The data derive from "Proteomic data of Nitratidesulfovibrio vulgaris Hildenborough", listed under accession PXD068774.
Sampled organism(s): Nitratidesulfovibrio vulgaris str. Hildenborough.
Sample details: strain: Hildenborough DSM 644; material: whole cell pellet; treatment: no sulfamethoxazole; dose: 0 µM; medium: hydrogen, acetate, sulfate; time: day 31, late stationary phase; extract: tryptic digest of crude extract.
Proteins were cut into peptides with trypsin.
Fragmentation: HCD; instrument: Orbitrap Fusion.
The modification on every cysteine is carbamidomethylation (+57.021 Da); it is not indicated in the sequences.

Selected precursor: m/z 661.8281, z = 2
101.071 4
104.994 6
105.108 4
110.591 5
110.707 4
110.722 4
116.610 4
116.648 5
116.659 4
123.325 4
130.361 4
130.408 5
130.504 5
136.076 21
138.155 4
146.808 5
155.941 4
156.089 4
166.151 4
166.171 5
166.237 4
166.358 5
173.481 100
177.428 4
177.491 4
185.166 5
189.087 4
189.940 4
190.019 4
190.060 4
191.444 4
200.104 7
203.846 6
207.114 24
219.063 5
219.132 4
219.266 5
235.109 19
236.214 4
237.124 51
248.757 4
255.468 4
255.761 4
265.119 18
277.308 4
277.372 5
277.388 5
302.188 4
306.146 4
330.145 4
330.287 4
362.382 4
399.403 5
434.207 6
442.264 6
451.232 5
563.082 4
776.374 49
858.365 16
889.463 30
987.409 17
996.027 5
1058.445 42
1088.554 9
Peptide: AYAQIGQEGVMR
Confidence: 90%
Mods: none | Elemental formula: C56H91N17O18S | Precursor mass error: -2.4 ppm | Matched intensity: 26% | Cleavages seen: 4 of 11 | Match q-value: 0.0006 | From protein: ADP-L-glycero-D-manno-heptose-6-epimerase (hldD, Q72ET7) | Position in protein: 189-200 | Taxon: Nitratidesulfovibrio vulgaris | Measured neutral mass: 1321.642 Da
Peaks accounted for: immonium Q 101.07, immonium Y 136.08, a2 207.11, b2 235.11, b3 306.15, b4 434.21, y7 776.37, y8 889.46, y10 1088.55